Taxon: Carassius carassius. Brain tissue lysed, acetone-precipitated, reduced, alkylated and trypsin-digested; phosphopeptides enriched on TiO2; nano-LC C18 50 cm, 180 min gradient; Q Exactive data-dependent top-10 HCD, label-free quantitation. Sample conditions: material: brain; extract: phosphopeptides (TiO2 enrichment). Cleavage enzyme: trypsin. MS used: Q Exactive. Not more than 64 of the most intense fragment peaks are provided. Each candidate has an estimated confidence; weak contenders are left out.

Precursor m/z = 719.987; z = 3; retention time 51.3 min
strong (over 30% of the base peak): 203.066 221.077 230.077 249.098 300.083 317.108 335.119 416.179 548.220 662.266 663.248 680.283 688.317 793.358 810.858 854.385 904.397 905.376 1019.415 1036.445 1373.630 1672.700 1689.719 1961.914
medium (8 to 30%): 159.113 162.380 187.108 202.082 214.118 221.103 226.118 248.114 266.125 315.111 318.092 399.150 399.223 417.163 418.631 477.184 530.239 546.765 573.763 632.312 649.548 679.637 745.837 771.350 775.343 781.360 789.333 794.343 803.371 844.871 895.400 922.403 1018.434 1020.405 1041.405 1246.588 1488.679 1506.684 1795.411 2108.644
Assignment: QHGGNADLENKVENMSVNDS, probability 90%
Modifications: none | Theoretical neutral mass: 2156.9393 Da | Intensity explained: 62% | Neutral mass: 2156.939 Da | Order not shown by the fragments: Q1-H2, G3-L8, K11-V12, E13-N14, M15-V17, D19-S20
What each peak is:
- b_7-NH3, 663.248
- internal ND, 230.077
- b_13-NH3^2+, 688.317
- y_3, 335.119
- b_2-NH3, 249.098
- y_2, 221.077
- b_8, 793.358
- b_10-NH3, 1019.415
- y_3-H2O, 317.108
- b_9-NH3, 905.376
- b_7-H2O, 662.266
- b_15-NH3^2+, 810.858
- b_6-NH3, 548.220
- b_10, 1036.445
- b_9-H2O, 904.397
- y_2-H2O, 203.066
- y_4-H2O, 416.179
- b_10-H2O, 1018.434
- b_2-H2O, 248.114
- internal SV, 187.108
- b_14-H2O, 1488.679
- internal SV-CO, 159.113
- b_2, 266.125
- b_5-NH3, 477.184
- b_12-NH3, 1246.588
- b_14, 1506.684
- b_8-H2O, 775.343
- b_9, 922.403
- b_11-H2O^2+, 573.763
- b_12^2+, 632.312
- y_3-NH3, 318.092
- internal ND-CO, 202.082
- y_4-NH3, 417.163
- internal VN, 214.118